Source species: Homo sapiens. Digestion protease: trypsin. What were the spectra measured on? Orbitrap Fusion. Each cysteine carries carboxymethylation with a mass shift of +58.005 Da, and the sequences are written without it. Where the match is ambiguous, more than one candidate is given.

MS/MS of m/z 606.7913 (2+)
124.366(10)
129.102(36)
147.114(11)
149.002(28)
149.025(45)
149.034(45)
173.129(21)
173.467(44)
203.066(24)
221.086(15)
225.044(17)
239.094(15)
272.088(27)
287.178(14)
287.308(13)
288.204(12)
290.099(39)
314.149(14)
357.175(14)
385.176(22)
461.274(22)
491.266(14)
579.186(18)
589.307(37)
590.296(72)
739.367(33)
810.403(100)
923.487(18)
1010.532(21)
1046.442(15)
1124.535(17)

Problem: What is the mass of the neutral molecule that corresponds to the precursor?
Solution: 1211.568 Da, from (m/z − 1.00728) × 2.

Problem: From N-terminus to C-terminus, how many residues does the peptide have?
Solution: 11 residues in total.

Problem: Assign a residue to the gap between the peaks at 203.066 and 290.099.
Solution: The residue mass of serine (S) is 87.032, which matches the gap of 87.033.

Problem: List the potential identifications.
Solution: SDSIAYDKGEK
Posterior probability: 99%
Other contenders: nothing close

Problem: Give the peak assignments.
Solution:
- y1-18, 129.102
- y1, 147.114
- b2, 203.066
- b3-18, 272.088
- b3, 290.099
- b4-18, 385.176
- y4, 461.274
- y6, 739.367
- y7, 810.403
- y8, 923.487

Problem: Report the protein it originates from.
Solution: Alpha-adducin (ADD1, P35611), residues 133 to 143.